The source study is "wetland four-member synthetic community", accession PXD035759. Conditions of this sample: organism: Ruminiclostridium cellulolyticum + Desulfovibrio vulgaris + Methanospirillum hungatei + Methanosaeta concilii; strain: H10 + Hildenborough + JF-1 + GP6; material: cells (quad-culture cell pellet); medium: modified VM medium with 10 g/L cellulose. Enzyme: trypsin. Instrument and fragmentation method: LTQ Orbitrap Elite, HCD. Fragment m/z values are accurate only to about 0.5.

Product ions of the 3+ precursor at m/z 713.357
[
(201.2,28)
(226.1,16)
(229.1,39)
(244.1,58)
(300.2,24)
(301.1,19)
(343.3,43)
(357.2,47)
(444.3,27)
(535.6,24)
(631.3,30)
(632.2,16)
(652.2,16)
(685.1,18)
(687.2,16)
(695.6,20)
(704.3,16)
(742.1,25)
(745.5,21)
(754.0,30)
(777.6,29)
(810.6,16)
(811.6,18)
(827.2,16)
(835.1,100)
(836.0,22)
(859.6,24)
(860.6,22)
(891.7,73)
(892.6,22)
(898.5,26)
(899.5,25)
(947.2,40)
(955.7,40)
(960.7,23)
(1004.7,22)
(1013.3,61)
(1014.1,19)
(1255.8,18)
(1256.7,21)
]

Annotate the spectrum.
y2+ +PK 244.1 | y10+ 1255.8 | y11++ +I 685.1 | y12++ +N 742.1 | y13++ +A 777.6 | y14++ +D 835.1 | y15++ +I 891.7 | y16++ +Q 955.7 | y17++ +D 1013.3 | b2+ +ID 229.1 | b3+ +Q 357.2 | y2-H2O+ 226.1 | a2+ 201.2

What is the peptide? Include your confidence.
IDQIDANINAWM[+15.9949]TTYKPK
Confidence: 99%

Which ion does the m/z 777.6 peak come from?
For m/z 777.6, the assignment is y13++: the last 13 residues (ANINAWMTTYKPK), charge 2+.

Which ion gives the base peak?
It is y14++ at m/z 835.1: the last 14 residues (DANINAWMTTYKPK), charge 2+.